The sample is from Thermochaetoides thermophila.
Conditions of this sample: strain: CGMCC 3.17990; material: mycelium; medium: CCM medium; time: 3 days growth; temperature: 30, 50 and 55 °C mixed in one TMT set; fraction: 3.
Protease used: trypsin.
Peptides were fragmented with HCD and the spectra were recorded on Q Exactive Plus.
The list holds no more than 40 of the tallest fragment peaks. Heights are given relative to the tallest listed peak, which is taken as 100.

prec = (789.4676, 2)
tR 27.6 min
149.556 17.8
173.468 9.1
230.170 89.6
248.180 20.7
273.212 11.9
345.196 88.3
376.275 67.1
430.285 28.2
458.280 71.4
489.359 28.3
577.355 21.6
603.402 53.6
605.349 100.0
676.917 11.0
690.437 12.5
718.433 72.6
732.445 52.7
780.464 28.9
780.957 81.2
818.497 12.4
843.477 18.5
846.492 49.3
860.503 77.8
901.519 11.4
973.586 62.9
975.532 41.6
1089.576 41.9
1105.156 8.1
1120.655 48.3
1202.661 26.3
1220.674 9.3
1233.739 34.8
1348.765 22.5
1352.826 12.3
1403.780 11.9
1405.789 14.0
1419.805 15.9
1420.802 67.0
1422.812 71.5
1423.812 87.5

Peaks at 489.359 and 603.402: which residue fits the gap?
Peak-to-peak difference 114.043; matches asparagine (N), residue mass 114.043.

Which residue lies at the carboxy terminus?
Lysine (K)

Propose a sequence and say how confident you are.
[+229.1629]-DLFLQENLK[+229.1629]
How sure: secure, 99%

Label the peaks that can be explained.
230.170 [intact tag], 345.196 [b1], 376.275 [y1], 430.285 [a2], 458.280 [b2], 489.359 [y2], 577.355 [a3], 603.402 [y3], 605.349 [b3], 690.437 [a4], 718.433 [b4], 732.445 [y4], 780.464 [p-H2O++], 780.957 [p-NH3++], 818.497 [a5], 843.477 [y5-NH3], 846.492 [b5], 860.503 [y5], 973.586 [y6], 975.532 [b6], 1089.576 [b7], 1120.655 [y7], 1202.661 [b8], 1233.739 [y8]